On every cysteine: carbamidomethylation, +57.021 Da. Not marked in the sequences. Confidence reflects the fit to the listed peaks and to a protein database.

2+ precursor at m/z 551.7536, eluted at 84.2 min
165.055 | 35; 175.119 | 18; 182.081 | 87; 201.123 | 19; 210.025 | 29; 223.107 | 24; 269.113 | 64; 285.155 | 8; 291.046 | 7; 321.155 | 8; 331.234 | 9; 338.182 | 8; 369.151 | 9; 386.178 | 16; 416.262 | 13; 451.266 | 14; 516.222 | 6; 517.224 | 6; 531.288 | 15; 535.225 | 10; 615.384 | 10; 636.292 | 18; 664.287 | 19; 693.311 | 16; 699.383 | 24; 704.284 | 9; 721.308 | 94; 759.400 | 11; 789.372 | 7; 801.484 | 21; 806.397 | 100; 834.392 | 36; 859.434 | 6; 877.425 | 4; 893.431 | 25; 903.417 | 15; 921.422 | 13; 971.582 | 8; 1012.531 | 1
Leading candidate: NRDFMGLSY
Estimated probability: 0.99
Theoretical neutral mass: 1101.4913 Da; Precursor mass error: +1.2 ppm; Cleavages seen: 5 of 8; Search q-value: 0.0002; Order not shown by the fragments: N1-D3, F4-M5
What each peak is:
y1 182.081
y2 269.113
b3 386.178
b5 664.287
b6 721.308
b7 834.392
b8 921.422
b3-NH3 369.151
b4-NH3 516.222
b6-NH3 704.284
b8-H2O 903.417
a5 636.292
a6 693.311
a7 806.397
a8 893.431
LS internal 201.123

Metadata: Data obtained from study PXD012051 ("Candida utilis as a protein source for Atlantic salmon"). The sample was sourced from Salmo salar. Proteolytic enzyme: trypsin. Data were collected on Q Exactive.